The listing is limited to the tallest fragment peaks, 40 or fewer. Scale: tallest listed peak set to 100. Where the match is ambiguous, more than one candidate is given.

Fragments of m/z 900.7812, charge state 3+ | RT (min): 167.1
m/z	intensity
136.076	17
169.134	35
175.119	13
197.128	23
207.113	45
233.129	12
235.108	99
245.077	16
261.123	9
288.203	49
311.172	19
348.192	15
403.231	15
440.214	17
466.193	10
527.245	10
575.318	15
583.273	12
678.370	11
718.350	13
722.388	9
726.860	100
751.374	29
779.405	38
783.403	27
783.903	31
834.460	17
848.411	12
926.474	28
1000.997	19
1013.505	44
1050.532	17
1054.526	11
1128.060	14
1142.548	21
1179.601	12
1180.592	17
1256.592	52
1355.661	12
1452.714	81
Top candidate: EDVGTVVGIDLGTTYSC(+57.02)VGVFK(+57.02)NGR (very weak, 35%)
Neutral mass: 2699.322 Da
Peak assignments:
136.076,Y immonium
175.119,y1
245.077,b2
583.273,b6-H2O
678.370,y5
834.460,y7
1000.997,y18^2+
1050.532,y19^2+
1180.592,y10

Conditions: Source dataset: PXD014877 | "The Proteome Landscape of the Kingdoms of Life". Recorded for this sample: organism: Gallus gallus; fraction: high-pH fraction 7. Peptides were produced with trypsin as the protease. The mass spectrometer used was Q Exactive, with HCD as the fragmentation method.